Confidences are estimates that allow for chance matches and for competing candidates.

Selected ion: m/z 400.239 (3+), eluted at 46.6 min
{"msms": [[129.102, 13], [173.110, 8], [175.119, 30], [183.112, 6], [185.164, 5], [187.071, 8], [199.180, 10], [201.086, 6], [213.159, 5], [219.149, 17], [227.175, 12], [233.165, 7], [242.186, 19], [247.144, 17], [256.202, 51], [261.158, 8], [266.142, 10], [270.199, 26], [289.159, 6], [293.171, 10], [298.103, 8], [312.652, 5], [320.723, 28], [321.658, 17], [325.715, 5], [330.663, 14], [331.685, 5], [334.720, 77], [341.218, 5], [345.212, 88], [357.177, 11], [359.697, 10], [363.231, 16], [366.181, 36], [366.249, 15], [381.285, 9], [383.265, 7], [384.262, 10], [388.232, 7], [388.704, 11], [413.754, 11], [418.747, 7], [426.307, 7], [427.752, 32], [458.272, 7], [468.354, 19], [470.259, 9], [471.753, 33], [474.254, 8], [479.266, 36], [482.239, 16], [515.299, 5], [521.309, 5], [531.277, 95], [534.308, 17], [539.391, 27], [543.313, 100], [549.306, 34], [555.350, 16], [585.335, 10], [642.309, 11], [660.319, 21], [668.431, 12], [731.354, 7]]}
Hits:
1. IKILAEGEPTK - 0.99
Molecular formula: C54H95N13O17
Calculated mass: 1197.6969 Da
Intensity explained: 65%
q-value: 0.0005
Neutral mass: 1197.695 Da
Order not fixed by the main ion series: P9-K11
Peaks accounted for:
* 543.313 = y10(2+)
* 531.277 = y5
* 345.212 = y3
* 334.720 = b6(2+)
* 366.181 = y7(2+)
* 479.266 = y9(2+)
* 427.752 = b8(2+)
* 539.391 = b5
* 270.199 = b5(2+)
* 660.319 = y6
* 468.354 = b4
* 242.186 = b2
* 321.658 = y6-H2O(2+)
* 534.308 = y10-H2O(2+)
* 363.231 = b7(2+)
* 330.663 = y6(2+)
* 129.102 = y1-H2O
* 668.431 = b6
* 227.175 = internal IL
* 642.309 = y6-H2O
* 357.177 = y7-H2O(2+)
* 199.180 = internal IL-CO
* 266.142 = y5(2+)
* 470.259 = y9-H2O(2+)
* 474.254 = y4
* 187.071 = internal EG
* 173.110 = y3(2+)
* 418.747 = b8-H2O(2+)
* 426.307 = internal KILA
* 731.354 = y7
* 201.086 = internal AE
* 325.715 = b6-H2O(2+)

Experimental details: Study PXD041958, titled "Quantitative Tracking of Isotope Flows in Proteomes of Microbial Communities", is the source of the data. Recorded for this sample: organism: acid mine drainage microbial community; material: biofilm; time: time point 0; setting: laboratory bioreactor, 40 °C, aerobic. The enzyme used for digestion was trypsin. Fragment spectra were generated by CID and measured on LTQ Orbitrap Velos.